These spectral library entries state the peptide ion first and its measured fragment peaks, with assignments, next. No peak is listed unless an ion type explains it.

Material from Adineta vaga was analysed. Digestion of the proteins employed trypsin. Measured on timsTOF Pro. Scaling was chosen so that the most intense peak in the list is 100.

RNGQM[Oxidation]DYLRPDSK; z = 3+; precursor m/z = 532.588
234.145	4	y_2
428.214	1	y_4-H2O
446.225	4	y_4
561.774	1	y_9-H2O++
575.769	8	b_9++
584.302	6	y_5-H2O
602.328	6	y_5
672.798	6	b_11-H2O++
697.392	6	y_6-H2O
701.256	2	b_6-NH3
715.410	17	y_6
718.281	21	b_6
860.463	3	y_7-H2O
878.471	11	y_7
881.349	4	b_7
994.419	1	b_8
1247.586	1	b_10
1344.593	12	b_11-H2O
1362.612	100	b_11
1421.644	8	y_12-H2O
1431.637	3	b_12-H2O
1449.640	12	b_12
1595.751	50	precursor
Match probability: 0.90

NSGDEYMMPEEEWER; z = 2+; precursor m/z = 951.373
374.132	6	b_4
389.132	2	internal-SGDE
465.159	2	internal-GDEY
475.179	2	a_5
485.171	5	b_5-H2O
486.144	2	b_5-NH3
490.240	7	y_3
503.171	17	b_5
619.277	5	y_4
638.244	5	a_6
648.230	5	b_6-H2O
649.206	5	b_6-NH3
666.239	21	b_6
748.331	4	y_5
769.286	4	a_7
779.272	7	b_7-H2O
780.255	20	b_7-NH3
797.278	25	b_7
900.326	5	a_8
910.297	18	b_8-H2O
928.315	27	b_8
974.423	100	y_7
1105.461	43	y_8
1236.502	17	y_9
1399.574	3	y_10
1787.708	3	y_14
1901.731	48	precursor
Match probability: 0.99